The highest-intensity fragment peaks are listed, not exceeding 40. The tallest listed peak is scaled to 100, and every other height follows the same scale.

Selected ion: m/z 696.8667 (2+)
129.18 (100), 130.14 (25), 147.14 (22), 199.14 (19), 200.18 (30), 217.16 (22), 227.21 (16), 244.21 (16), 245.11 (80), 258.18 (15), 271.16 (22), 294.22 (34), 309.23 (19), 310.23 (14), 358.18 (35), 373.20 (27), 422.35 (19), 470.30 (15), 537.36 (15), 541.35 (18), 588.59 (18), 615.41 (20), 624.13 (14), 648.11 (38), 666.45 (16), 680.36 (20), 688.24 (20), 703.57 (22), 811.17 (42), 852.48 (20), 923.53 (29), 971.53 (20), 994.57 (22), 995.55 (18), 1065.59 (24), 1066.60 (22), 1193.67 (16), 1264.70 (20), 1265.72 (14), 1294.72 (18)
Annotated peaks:
129.18 y1-H2O
147.14 y1
200.18 b2
294.22 y2
422.35 y3
470.30 b5
537.36 y4
541.35 b6
588.59 y10-H2O 2+
624.13 b11 2+ or y11-H2O 2+
666.45 y5
688.24 precursor-H2O 2+
852.48 y6
923.53 y7
971.53 b9
994.57 y8
1065.59 y9
1193.67 y10
1264.70 y11
1265.72 y11 13C
Top hit: KAQAAAWEDKFK (confidence 99%)
Modified residues: none
Precursor error: -0.6 ppm
Explained intensity: 49%
Observed mass: 1391.719 Da
Order not shown by the fragments: none

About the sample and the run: Species sampled: Exaiptasia diaphana. Sample details: material: host tissue fraction (symbionts removed). Cleavage enzyme: trypsin. Measured on Orbitrap Fusion Lumos (HCD). MS2 resolution: low (0.5 m/z tolerance).